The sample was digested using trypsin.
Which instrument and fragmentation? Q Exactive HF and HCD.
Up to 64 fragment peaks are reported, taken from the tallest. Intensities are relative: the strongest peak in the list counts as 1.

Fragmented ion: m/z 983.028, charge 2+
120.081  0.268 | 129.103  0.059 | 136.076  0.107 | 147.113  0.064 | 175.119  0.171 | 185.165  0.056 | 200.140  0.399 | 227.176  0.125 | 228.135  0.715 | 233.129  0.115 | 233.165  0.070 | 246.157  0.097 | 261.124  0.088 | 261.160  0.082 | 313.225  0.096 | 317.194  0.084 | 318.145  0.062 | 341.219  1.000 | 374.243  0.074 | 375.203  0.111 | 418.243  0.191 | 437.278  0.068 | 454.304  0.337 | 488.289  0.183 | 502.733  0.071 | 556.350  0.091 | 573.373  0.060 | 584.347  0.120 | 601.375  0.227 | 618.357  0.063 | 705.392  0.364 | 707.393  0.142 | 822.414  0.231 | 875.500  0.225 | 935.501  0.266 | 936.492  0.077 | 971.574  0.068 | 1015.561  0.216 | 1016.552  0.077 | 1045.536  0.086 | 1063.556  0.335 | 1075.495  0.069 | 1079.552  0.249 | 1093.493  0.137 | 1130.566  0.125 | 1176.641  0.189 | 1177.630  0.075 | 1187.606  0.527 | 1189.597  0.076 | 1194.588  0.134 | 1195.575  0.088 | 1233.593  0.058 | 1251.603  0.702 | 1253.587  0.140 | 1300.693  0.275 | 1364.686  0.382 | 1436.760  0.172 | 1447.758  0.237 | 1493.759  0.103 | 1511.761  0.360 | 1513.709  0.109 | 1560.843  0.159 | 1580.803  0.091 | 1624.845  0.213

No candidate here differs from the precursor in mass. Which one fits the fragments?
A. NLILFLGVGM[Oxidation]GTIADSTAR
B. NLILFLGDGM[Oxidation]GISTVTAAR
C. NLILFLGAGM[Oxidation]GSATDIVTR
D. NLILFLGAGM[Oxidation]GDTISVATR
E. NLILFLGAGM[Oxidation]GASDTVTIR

NLILFLGDGM[Oxidation]GISTVTAAR, option B.

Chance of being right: 0.99
Ions assigned: imm(F) (120.081), y(1) (175.119), a(2) (200.140), LI internal (227.176), b(2) (228.135), LF-CO internal (233.165), y(2) (246.157), LF internal (261.160), a(3) (313.225), y(3) (317.194), b(3) (341.219), ILF internal (374.243), y(4) (418.243), b(4)-NH3 (437.278), b(4) (454.304), b(5)-NH3 (584.347), b(5) (601.375), y(6) (618.357), y(7) (705.392), y(9) (875.500), y(11)-CH4SO (1015.561), y(11) (1079.552), b(11)-NH3 (1130.566), y(13)-CH4SO (1187.606), y(12) (1194.588), y(13)-H2O (1233.593), y(13) (1251.603), y(14)-CH4SO (1300.693), y(14) (1364.686), y(15)-CH4SO (1447.758), y(15)-H2O (1493.759), y(15) (1511.761), y(16)-CH4SO (1560.843), y(16) (1624.845)
Apparently also in the isolation window: LPAQFGSSM[Oxidation]SAFESGPYIQLDTNFGLR [z=3] - y(7) (822.414), y(8) (935.501), y(9) (1063.556), y(10) (1176.641), y(12) (1436.760), y(14) (1580.803)